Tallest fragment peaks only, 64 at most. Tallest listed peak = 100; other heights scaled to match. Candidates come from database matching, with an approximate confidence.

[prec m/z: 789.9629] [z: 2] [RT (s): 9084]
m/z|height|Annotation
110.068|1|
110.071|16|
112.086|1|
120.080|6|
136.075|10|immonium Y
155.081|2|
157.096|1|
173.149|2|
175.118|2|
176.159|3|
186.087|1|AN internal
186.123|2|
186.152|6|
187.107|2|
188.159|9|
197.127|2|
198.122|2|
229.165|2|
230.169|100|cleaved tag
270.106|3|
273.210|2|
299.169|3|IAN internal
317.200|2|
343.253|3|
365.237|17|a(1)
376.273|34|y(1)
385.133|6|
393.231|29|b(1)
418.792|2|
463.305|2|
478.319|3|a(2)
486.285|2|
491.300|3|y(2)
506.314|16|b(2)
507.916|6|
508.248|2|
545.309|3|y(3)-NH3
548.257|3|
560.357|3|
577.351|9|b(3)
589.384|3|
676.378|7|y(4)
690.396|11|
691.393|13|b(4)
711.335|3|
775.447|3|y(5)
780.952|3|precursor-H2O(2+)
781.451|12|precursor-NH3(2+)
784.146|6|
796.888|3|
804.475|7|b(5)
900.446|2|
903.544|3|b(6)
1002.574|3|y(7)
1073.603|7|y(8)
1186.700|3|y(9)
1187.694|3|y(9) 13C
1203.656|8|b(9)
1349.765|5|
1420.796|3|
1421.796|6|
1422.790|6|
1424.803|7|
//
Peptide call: (+229.16)-YIANLVNADK(+229.16) (confidence 99%)
Modified residues: a TMT 6/10/11-plex tag on the N-terminus and a TMT 6/10/11-plex tag on K10; Molecular formula: C66[13C]8H121N15[15N]2O20; Calculated mass: 1577.9183 Da; Precursor mass error: -4.5 ppm; Bond coverage: 8 of 9; Source protein: Vacuolar protein sorting-associated protein 33B (Vps33b, Q63616); Position in protein: 94-103; Species: Rattus norvegicus; Measured neutral mass: 1577.911 Da; Order not fixed by the main ion series: N7-A8

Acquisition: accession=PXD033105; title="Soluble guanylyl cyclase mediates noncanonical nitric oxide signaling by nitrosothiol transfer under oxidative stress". Species listed for the study: Mus musculus and Rattus norvegicus. The enzyme used for digestion was trypsin. Measurements were performed with Q Exactive HF as the instrument.